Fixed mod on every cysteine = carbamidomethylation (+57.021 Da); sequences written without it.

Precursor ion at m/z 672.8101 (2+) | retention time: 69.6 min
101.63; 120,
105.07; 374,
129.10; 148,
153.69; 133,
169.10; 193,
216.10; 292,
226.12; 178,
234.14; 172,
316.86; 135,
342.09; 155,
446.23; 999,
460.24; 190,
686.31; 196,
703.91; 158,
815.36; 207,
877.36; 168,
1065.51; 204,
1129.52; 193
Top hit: SQNSLEGM[Oxidation]TFSK 90%
Mods: oxidation on M8 | Elemental formula: C55H89N15O22S | Calculated mass: 1343.6027 Da | Explained intensity: 34% | Cleavages seen: 4 of 11 | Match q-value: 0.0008 | From protein: Cysteine proteinase inhibitor (LOC112292851, A0A2K1JEF1) | Location: 32-43 | Observed mass: 1343.606 Da | Residues whose order the peaks leave open: S1-Q2, N3-L5, G7-F10, S11-K12
Fragment matches: b2 = 216.10; y7 = 815.36; y10-CH4SO = 1065.51; y6 = 686.31; y10 = 1129.52; y2 = 234.14; y1-H2O = 129.10

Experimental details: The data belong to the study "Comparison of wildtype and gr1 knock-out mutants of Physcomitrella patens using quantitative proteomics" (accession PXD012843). Derived from Physcomitrium patens. Proteins were digested with trypsin. These are HCD spectra acquired on Q Exactive.